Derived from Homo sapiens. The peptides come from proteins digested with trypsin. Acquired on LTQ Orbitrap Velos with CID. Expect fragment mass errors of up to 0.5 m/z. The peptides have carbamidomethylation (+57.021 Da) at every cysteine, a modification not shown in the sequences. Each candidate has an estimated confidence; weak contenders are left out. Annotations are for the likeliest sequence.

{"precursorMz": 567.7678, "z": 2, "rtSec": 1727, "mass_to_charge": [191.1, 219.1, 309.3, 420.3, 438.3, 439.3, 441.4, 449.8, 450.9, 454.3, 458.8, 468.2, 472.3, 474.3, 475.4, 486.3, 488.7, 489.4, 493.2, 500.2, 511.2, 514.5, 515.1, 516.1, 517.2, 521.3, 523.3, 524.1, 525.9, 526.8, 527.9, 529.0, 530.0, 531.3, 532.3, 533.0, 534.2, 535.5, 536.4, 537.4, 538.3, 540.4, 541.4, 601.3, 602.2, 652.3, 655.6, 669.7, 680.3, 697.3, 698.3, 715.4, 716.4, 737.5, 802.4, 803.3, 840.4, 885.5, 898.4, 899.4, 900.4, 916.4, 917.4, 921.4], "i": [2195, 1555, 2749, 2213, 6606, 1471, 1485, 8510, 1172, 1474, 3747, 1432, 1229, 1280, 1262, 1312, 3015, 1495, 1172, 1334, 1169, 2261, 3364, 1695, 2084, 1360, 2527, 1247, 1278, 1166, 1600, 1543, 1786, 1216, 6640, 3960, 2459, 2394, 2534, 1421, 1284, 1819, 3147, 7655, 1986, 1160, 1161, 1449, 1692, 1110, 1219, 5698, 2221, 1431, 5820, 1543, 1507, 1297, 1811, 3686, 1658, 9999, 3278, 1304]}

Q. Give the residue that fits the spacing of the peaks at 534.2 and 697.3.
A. That is a gap of 163.1, so it matches tyrosine (Y) (residue mass 163.1).

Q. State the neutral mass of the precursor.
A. A neutral mass of 1133.521 Da follows from (m/z − 1.00728) × 2.

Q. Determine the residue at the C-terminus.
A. R, that is, arginine.

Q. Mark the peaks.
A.
a2	191.1
b2	219.1
y2	309.3
b4 or y3-H2O	420.3
y3	438.3
y3 13C	439.3
y7 2+	458.8
b5-NH3	517.2
y8 2+	532.3
b5	534.2
y4	601.3
y4 13C	602.2
b6	697.3
y5-NH3	698.3
y5	715.4
y5 13C	716.4
y6	802.4
y6 13C	803.3
y7-H2O	898.4
y7	916.4
y7 13C	917.4

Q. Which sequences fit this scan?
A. AFNSNYEQR(+6.02)
How sure: very high
Alternatives: n/a

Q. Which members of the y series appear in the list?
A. y2, y3, y4, y5, y6, y7 and y8.

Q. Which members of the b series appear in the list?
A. b2, b5 and b6.

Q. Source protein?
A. Brefeldin A-inhibited guanine nucleotide-exchange protein 2 (ARFGEF2, Q9Y6D5), residues 1627 to 1635.

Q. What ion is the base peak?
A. The signal at m/z 916.4 corresponds to y7, namely the last 7 residues (NSNYEQR), charge 1+.